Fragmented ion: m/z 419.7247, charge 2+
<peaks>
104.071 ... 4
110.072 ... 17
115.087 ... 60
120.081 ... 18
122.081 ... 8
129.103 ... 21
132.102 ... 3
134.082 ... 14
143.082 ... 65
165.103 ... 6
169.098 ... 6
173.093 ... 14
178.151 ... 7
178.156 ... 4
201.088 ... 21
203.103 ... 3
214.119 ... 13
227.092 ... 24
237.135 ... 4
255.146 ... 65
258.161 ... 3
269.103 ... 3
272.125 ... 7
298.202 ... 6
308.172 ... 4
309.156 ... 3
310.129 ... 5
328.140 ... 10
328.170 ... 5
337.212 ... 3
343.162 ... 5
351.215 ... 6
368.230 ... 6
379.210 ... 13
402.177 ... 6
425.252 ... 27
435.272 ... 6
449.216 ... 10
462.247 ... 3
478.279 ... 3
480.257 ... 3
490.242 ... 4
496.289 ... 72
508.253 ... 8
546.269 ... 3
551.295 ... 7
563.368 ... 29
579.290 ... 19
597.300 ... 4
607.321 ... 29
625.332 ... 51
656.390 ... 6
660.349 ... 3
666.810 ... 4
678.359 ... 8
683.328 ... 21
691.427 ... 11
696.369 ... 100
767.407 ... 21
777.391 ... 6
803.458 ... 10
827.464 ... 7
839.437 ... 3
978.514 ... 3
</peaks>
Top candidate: AAAEAGLHV
Chance of being right: 99%
Mods: none
Calculated mass: 837.4345 Da
Precursor error: +0.5 ppm
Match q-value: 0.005
Organism: Homo sapiens
Order taken from the database: H8-V9
Assignments:
m/z 110.072: imm H
m/z 115.087: a2
m/z 143.082: b2
m/z 173.093: internal-AE-CO
m/z 201.088: internal-AE
m/z 214.119: b3
m/z 237.135: y2-H2O
m/z 255.146: y2
m/z 272.125: internal-AAE
m/z 308.172: internal-GLH
m/z 343.162: b4
m/z 368.230: y3
m/z 379.210: internal-AGLH
m/z 425.252: y4
m/z 496.289: y5
m/z 607.321: y6-H2O
m/z 625.332: y6
m/z 678.359: y7-H2O
m/z 696.369: y7
m/z 767.407: y8

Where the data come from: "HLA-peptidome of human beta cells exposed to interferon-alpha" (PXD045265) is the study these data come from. Origin (species): Homo sapiens. Recorded for this sample: strain: ECN90 beta-cell line; material: pancreatic beta cells; treatment: interferon-alpha; fraction: even HPLC fractions pool. No protease was added before measurement. Tandem mass spectra were obtained on Q Exactive HF.